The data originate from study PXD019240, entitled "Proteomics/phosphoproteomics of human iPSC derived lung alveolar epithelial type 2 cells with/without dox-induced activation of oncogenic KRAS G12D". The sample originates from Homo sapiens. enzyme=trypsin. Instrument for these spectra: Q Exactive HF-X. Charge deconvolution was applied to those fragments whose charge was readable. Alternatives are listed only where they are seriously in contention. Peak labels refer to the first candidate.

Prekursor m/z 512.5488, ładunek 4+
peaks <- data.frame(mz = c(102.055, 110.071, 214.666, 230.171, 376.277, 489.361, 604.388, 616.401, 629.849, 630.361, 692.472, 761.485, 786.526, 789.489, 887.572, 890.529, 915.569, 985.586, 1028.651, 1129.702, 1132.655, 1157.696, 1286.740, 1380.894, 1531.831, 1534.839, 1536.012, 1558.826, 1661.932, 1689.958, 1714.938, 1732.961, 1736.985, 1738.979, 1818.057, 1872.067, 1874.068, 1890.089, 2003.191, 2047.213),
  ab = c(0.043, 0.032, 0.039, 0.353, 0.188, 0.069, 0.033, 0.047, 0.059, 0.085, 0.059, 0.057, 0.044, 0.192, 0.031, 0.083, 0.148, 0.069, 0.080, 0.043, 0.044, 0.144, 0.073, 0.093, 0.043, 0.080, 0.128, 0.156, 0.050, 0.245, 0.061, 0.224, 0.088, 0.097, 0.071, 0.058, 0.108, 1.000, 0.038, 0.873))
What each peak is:
y1 +K(tmt) 376.28
y2 +I 489.36
y3 +D 604.39
y9(2+) 629.85
b3 +(tmt)-K(tmt)SN(deam) 789.49
b10 1558.83
b5-NH3 985.59
imm. E 102.06
intact tag 230.17
Peptide: (tmt)-K(tmt)SN(deam)GRPNETDIK(tmt) (prob. 60%)
Precursor neutral mass: 2046.166 Da